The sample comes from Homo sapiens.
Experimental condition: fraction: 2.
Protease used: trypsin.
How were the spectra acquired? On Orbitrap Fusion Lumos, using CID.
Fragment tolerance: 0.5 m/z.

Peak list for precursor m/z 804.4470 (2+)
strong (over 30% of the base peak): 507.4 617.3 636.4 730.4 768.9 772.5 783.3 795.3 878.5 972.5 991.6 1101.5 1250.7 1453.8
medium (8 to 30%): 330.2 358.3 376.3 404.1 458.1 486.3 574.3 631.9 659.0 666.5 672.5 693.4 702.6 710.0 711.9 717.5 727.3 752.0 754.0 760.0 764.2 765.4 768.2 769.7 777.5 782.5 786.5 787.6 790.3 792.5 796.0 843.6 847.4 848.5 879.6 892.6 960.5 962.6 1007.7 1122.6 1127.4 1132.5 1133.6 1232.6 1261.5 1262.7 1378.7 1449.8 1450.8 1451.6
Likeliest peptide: [+229.1629]-QQMILEEMK[+229.1629] (0.99)
Chemical formula: C64[13C]8H124N14[15N]2O20S2
Explained intensity: 42%
Bonds covered: 8 of 8
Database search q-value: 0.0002
Fragment annotation:
- a1, 330.2
- b1 or y1-H2O, 358.3
- y1, 376.3
- b2, 486.3
- y2, 507.4
- b3, 617.3
- y3, 636.4
- b4, 730.4
- y4, 765.4
- precursor-H2O++, 795.3
- b5, 843.6
- y5, 878.5
- y5 M+1, 879.6
- b6, 972.5
- y6, 991.6
- b7, 1101.5
- y7, 1122.6
- b8, 1232.6
- y8, 1250.7